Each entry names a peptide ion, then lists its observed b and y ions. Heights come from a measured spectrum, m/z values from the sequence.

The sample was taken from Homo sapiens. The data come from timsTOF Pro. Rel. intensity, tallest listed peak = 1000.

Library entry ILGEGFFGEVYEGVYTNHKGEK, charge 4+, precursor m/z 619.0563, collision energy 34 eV
461.272 Th, 843 <y4>
488.746 Th, 861 <y8++>
538.280 Th, 287 <y9++>
566.791 Th, 948 <y10++>
598.331 Th, 600 <y5>
617.329 Th, 78 <b6>
712.374 Th, 1000 <y6>
976.485 Th, 739 <y8>
1075.553 Th, 426 <y9>
1132.575 Th, 591 <y10>
1261.617 Th, 235 <y11>

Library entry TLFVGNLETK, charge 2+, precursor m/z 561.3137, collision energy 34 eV
362.207 Th, 868 <b3>
377.203 Th, 795 <y3>
604.330 Th, 506 <y5>
661.352 Th, 1000 <y6>
760.420 Th, 988 <y7>
907.488 Th, 807 <y8>

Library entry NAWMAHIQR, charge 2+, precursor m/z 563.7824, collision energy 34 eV
372.167 Th, 1000 <b3>
416.262 Th, 755 <y3>
553.320 Th, 458 <y4>
624.358 Th, 766 <y5>
755.398 Th, 138 <y6>
941.477 Th, 830 <y7>

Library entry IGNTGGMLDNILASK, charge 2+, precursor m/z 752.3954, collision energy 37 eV
234.145 Th, 709 <y2>
285.156 Th, 702 <b3>
305.182 Th, 582 <y3>
386.203 Th, 492 <b4>
418.266 Th, 1000 <y4>
531.350 Th, 612 <y5>
631.287 Th, 358 <b7>
645.393 Th, 918 <y6>
744.371 Th, 276 <b8>
760.420 Th, 769 <y7>
859.398 Th, 164 <b9>
873.504 Th, 403 <y8>
973.441 Th, 418 <b10>
1004.544 Th, 410 <y9>
1061.566 Th, 358 <y10>
1086.525 Th, 224 <b11>
1118.587 Th, 440 <y11>
1219.635 Th, 343 <y12>

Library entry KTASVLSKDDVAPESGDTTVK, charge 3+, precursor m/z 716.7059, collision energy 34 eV
467.230 Th, 975 <y9++>
487.287 Th, 424 <b5>
600.372 Th, 593 <b6>
608.333 Th, 780 <b12++>
620.325 Th, 746 <y6>
656.859 Th, 517 <b13++>
687.404 Th, 551 <b7>
815.499 Th, 831 <b8>
901.444 Th, 881 <b18++>
933.452 Th, 1000 <y9>
1004.490 Th, 559 <y10>
1144.621 Th, 627 <b11>
1218.585 Th, 517 <y12>

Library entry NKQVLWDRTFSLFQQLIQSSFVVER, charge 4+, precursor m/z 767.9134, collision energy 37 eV
502.298 Th, 540 <y4>
583.356 Th, 416 <b5>
644.844 Th, 609 <b10++>
649.367 Th, 272 <y5>
688.359 Th, 673 <b11++>
736.399 Th, 248 <y6>
744.902 Th, 411 <b12++>
769.436 Th, 297 <b6>
818.436 Th, 658 <b13++>
823.431 Th, 1000 <y7>
882.465 Th, 644 <b14++>
884.462 Th, 337 <b7>
890.983 Th, 465 <y15++>
946.494 Th, 361 <b15++>
951.489 Th, 960 <y8>
1003.036 Th, 515 <b16++>
1064.573 Th, 366 <y9>
1177.658 Th, 208 <y10>

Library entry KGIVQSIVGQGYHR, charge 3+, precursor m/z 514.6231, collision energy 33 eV
299.208 Th, 444 <b3>
312.178 Th, 811 <y2>
532.263 Th, 686 <y4>
613.367 Th, 1000 <b6>
660.321 Th, 601 <y5>
717.343 Th, 745 <y6>
726.451 Th, 386 <b7>
816.411 Th, 582 <y7>

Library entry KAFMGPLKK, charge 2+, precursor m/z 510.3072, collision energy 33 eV
275.208 Th, 1000 <y2>
478.248 Th, 368 <b4>
485.345 Th, 744 <y4>
542.366 Th, 842 <y5>
745.407 Th, 256 <b7>
820.475 Th, 391 <y7>
891.512 Th, 504 <y8>

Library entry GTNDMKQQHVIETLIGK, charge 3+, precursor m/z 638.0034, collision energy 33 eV
520.733 Th, 764 <b9++>
531.350 Th, 771 <y5>
569.335 Th, 1000 <y10++>
570.267 Th, 257 <b10++>
626.809 Th, 142 <b11++>
660.393 Th, 392 <y6>
697.412 Th, 622 <y12++>
741.854 Th, 473 <b13++>
773.477 Th, 459 <y7>
775.340 Th, 406 <b7>
872.545 Th, 500 <y8>
903.399 Th, 189 <b8>
1009.604 Th, 419 <y9>